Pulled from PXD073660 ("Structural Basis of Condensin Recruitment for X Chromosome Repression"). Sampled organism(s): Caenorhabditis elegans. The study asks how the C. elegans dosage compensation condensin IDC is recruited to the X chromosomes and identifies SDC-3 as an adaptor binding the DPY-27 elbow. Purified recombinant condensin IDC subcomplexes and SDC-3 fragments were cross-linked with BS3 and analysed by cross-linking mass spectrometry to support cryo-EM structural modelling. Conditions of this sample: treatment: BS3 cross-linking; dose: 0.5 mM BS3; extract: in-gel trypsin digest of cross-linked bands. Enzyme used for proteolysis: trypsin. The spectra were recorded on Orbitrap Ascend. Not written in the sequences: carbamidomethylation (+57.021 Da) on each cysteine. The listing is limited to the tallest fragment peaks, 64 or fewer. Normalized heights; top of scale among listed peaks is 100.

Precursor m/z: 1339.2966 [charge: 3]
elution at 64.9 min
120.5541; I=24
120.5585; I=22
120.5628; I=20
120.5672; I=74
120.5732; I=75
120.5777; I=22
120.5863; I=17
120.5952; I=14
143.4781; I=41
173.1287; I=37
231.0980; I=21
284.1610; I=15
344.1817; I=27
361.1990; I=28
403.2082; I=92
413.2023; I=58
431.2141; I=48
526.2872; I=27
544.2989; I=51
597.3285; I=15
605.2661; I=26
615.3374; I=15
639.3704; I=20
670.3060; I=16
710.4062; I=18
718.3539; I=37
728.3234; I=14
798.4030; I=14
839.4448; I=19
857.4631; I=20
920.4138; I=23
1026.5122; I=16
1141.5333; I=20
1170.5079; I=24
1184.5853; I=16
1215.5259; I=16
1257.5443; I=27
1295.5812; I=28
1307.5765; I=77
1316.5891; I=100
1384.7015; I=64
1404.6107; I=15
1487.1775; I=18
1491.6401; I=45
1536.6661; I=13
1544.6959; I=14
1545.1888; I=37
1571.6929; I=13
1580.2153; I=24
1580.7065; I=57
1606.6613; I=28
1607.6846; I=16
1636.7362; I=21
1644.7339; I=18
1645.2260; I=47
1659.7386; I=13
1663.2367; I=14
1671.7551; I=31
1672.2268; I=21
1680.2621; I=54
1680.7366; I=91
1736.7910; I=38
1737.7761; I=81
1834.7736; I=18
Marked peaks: no ion series assigned
First choice: none found
Observed mass: 4014.868 Da